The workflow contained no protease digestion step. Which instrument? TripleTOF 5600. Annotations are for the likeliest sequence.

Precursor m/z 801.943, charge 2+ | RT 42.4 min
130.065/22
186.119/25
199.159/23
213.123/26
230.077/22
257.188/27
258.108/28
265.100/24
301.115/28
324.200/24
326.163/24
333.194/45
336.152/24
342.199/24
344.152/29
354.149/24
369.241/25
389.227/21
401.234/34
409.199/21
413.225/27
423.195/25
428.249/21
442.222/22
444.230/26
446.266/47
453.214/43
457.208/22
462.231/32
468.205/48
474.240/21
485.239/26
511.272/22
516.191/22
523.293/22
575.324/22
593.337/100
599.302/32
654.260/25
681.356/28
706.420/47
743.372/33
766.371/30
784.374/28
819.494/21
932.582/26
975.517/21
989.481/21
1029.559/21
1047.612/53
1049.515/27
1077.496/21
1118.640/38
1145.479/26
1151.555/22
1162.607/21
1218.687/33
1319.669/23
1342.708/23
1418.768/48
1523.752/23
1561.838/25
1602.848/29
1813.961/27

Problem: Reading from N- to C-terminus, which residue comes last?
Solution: Leucine or isoleucine (L/I).

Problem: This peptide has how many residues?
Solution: A total of 15 residues.

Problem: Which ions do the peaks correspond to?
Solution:
mz,ion
389.227,y3 +KEL
446.266,y4 +G
593.337,y5 +F
706.420,y6 +I
819.494,y7 +L
932.582,y8 +L
1047.612,y9 +D
1118.640,y10 +A
1418.768,y13 +DNA
485.239,b5
784.374,b8 +ADL
1342.708,b13
428.249,y4-H2O
575.324,y5-H2O
401.234,y7-H2O^2
1029.559,y9-H2O
468.205,b5-NH3
654.260,b7-NH3
766.371,b8-H2O
258.108,AAD internal
301.115,DNA internal
333.194,FGK internal
342.199,DLL internal
462.231,FGKE internal

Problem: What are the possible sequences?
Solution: AIDNAADLLIFGKEL 99%

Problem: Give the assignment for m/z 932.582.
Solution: m/z: 932.582 | Ion: y8 | Description: the last 8 residues (LLIFGKEL), charge 1+

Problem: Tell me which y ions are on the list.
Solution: y3, y4, y5, y6, y7, y8, y9, y10 and y13.

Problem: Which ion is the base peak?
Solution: At m/z 593.337: y5, corresponding to the last 5 residues (FGKEL), charge 1+.